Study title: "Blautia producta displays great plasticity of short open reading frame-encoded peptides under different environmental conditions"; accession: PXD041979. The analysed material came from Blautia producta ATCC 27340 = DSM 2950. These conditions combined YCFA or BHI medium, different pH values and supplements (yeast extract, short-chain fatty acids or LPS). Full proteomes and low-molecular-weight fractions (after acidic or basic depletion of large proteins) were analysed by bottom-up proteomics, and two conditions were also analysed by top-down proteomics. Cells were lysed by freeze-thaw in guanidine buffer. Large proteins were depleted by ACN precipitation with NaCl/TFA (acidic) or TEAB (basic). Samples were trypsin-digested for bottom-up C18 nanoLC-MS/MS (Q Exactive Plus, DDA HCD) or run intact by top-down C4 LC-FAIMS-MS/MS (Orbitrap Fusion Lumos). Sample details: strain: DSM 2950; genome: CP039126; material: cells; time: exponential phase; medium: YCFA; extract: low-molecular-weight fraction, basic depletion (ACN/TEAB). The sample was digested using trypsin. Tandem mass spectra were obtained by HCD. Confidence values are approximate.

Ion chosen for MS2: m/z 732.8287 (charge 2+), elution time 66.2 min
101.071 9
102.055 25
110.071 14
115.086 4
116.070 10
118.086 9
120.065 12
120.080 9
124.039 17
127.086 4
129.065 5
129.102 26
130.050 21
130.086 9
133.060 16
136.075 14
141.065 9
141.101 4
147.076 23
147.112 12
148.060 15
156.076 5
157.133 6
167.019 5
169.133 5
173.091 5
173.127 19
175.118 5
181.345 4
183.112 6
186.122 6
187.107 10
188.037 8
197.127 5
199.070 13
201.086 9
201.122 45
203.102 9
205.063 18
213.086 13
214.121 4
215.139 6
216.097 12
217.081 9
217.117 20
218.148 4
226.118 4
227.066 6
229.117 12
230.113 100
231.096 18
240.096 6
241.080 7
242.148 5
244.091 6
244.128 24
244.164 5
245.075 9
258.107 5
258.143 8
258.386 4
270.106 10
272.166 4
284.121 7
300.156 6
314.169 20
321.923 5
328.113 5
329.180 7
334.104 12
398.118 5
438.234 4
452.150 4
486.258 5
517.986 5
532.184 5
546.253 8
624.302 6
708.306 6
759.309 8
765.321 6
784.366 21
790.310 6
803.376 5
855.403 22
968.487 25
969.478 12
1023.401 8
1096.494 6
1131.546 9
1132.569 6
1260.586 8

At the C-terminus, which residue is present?
Lysine, symbol K.

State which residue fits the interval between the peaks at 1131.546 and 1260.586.
For a gap of 129.040, the match is glutamate (E), with residue mass 129.043.

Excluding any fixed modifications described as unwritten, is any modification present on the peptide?
Modified: yes (oxidation on M2).

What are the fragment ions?
y2-17 201.122 | y1-18 129.102 | y9 968.487 | imm. E 102.055 | y8 855.403 | y7 784.366 | b2 205.063 | imm. Y 136.075 | b3 334.104 | y1 147.112 | b3-64 270.106 | y1-17 130.086 | imm. F 120.080 | y10 1131.546 | b2-64 141.065 | b5-64 546.253 | y11 1260.586 | y2 218.148

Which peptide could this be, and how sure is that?
GM[Oxidation]EYLASNSFMAK
Confidence: high
Runners-up: -